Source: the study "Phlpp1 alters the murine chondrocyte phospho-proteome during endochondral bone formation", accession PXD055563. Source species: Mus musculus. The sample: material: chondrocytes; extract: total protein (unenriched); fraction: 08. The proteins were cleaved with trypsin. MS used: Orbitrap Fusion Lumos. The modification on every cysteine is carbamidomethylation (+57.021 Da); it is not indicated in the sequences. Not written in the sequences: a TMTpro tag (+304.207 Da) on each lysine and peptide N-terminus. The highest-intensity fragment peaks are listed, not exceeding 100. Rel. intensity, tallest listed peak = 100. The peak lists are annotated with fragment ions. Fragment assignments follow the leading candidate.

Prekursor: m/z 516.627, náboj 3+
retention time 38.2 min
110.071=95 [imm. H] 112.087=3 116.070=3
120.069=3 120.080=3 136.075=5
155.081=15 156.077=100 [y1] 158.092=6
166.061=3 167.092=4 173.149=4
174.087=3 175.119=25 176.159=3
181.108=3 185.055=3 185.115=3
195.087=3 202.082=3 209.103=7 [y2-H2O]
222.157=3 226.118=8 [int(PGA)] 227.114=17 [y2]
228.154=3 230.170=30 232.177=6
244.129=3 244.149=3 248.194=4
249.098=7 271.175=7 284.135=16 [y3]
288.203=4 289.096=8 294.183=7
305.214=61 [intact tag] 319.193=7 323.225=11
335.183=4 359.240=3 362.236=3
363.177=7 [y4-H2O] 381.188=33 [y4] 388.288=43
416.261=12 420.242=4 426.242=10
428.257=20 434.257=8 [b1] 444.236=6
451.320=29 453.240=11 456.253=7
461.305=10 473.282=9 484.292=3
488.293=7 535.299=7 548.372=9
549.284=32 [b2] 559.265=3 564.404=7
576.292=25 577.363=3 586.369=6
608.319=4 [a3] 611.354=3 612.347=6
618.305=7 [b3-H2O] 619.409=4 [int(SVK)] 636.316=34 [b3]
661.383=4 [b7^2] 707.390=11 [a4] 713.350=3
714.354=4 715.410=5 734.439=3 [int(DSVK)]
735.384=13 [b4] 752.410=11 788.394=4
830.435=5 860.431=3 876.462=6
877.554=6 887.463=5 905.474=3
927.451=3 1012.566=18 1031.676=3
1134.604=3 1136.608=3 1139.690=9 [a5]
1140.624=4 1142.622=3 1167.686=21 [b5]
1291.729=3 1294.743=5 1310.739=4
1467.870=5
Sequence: EDSVKPGAH (99%)
Modifications: only the fixed ones
Elemental formula: C55[13C]14H112N14[15N]4O21
Explained intensity: 47%
Backbone bonds with an ion: 8 of 8
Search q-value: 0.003
Neutral mass: 1546.859 Da
Termini: one end was not made by the enzyme